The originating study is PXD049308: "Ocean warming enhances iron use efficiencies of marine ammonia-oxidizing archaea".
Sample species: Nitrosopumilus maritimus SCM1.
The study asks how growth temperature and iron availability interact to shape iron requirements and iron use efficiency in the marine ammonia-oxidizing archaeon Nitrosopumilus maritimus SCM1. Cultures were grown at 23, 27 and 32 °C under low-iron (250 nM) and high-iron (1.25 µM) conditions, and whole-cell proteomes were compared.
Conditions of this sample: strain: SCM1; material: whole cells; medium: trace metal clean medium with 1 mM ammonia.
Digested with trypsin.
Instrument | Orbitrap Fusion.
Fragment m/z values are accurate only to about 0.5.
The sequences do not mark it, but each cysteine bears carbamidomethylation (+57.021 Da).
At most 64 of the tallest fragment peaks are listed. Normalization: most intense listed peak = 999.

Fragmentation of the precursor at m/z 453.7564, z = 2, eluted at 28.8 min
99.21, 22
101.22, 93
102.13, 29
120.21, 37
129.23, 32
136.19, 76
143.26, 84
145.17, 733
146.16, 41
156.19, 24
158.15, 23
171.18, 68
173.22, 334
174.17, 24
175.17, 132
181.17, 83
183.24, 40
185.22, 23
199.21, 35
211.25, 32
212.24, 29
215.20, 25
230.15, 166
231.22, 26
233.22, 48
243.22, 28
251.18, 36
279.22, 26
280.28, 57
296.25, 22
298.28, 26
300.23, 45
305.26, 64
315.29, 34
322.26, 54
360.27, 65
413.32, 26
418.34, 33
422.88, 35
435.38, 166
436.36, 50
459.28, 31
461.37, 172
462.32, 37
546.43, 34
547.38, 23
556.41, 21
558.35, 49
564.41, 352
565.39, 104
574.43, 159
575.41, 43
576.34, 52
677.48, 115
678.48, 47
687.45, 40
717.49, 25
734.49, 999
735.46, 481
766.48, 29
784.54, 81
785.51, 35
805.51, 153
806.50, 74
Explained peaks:
175.17  y1
322.26  y2
435.38  y3
564.41  y4
677.48  y5
734.49  y6
805.51  y7
173.22  b2
230.15  b3
158.15  y1-NH3
305.26  y2-NH3
418.34  y3-NH3
546.43  y4-H2O
717.49  y6-NH3
145.17  a2
315.29  a4
120.21  imm(F)
436.36  y3 M+1
565.39  y4 M+1
678.48  y5 M+1
735.46  y6 M+1
806.50  y7 M+1
Top candidate: TAGLELFR 99%
Modified residues: none
Calculated mass: 905.4971 Da
Precursor mass error: +1.3 ppm
Bonds covered: 7 of 7
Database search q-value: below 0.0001
Protein match: Geranylgeranyl reductase (Nmar_1514, A9A4V6)
Taxon: Nitrosopumilus maritimus
Measured neutral mass: 905.498 Da
Residues whose order the peaks leave open: none